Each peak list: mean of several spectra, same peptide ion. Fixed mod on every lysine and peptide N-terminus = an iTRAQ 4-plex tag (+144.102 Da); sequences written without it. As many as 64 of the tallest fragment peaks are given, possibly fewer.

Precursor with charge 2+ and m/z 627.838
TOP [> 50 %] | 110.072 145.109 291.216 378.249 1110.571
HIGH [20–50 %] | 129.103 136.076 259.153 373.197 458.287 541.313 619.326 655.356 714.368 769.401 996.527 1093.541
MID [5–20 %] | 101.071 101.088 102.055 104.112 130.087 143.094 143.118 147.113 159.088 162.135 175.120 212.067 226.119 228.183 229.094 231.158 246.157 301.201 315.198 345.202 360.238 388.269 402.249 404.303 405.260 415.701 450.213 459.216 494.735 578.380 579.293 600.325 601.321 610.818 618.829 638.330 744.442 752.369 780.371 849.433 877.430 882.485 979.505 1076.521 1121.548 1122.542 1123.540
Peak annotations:
291.216 → y1
378.249 → y2
541.313 → y3
655.356 → y4
769.401 → y5
882.485 → y6
996.527 → y7
259.153 → b1
373.197 → b2
600.325 → b4
714.368 → b5
877.430 → b6
360.238 → y2-H2O
638.330 → y4-NH3
752.369 → y5-NH3
979.505 → y7-NH3
231.158 → a1
345.202 → a2
458.287 → a3
849.433 → a6
619.326 → precursor-NH3++
229.094 → internal-NN
136.076 → imm Y
145.109 → intact tag
601.321 → b4 M+1
ID: NNLNNYSK (99%)
Mods: only the fixed ones
Theoretical neutral mass: 1253.6608 Da
Explained intensity: 56%
Bonds covered: 7 of 7

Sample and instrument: Sample from Plasmodium falciparum. The data were collected using HCD fragmentation.